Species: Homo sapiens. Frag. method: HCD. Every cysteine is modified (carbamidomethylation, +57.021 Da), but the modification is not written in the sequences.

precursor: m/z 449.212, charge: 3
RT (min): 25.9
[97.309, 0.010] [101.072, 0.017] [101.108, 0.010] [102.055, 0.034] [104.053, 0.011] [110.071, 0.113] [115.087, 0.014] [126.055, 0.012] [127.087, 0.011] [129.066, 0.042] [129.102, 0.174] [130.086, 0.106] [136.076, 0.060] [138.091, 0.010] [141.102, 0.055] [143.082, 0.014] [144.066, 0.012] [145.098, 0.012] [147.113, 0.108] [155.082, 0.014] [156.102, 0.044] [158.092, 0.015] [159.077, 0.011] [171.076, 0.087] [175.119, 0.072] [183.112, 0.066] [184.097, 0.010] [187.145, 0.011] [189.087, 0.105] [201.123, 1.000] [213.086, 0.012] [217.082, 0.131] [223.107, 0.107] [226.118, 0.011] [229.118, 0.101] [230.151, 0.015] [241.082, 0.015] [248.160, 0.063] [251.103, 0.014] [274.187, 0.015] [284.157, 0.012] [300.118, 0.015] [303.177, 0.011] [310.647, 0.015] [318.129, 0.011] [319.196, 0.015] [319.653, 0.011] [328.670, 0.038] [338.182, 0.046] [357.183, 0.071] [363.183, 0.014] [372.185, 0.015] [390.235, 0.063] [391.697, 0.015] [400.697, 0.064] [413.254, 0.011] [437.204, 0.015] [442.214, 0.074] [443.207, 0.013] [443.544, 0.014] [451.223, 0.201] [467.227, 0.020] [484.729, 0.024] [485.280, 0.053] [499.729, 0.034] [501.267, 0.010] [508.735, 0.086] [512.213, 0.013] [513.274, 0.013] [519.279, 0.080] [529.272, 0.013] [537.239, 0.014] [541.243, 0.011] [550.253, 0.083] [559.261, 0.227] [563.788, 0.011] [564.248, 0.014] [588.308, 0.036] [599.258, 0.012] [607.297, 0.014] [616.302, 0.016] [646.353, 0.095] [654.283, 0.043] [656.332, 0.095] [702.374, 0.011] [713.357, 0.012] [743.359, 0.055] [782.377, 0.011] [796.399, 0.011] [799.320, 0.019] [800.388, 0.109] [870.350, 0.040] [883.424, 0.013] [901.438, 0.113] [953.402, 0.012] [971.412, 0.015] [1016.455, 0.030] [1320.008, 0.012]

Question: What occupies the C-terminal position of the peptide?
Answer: K (lysine).

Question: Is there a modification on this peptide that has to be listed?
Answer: No reportable modification.

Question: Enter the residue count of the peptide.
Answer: It has 13 residues.

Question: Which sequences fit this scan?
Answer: DLTDTGSHEAATK
Estimated confidence: high

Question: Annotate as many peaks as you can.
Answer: 201.12 -> a(2), 559.26 -> y(11)(2+), 451.22 -> y(9)(2+), 129.10 -> y(1)-H2O, 217.08 -> int. TD, 901.44 -> y(9), 110.07 -> H immonium, 800.39 -> y(8), 147.11 -> y(1), 130.09 -> y(1)-NH3, 189.09 -> int. TD-CO, 229.12 -> b(2), 656.33 -> y(6), 508.74 -> y(10)(2+), 550.25 -> y(11)-H2O(2+), 519.28 -> y(5), 442.21 -> y(9)-H2O(2+), 400.70 -> y(8)(2+), 248.16 -> y(2), 390.24 -> y(4), 743.36 -> y(7), 328.67 -> y(6)(2+), 102.06 -> E immonium, 499.73 -> y(10)-H2O(2+), 1016.46 -> y(10), 372.19 -> y(7)(2+), 300.12 -> int. TDT-H2O, 319.20 -> y(3), 391.70 -> y(8)-H2O(2+), 230.15 -> y(2)-H2O, 607.30 -> y(12)-NH3(2+), 363.18 -> y(7)-H2O(2+), 115.09 -> int. AA-CO, 143.08 -> int. AA, 443.54 -> precursor-NH3(3+), 443.21 -> precursor-H2O(3+), 883.42 -> y(9)-H2O, 159.08 -> int. TG, 782.38 -> y(8)-H2O, 318.13 -> int. TDT, 101.11 -> K immonium, 501.27 -> y(5)-H2O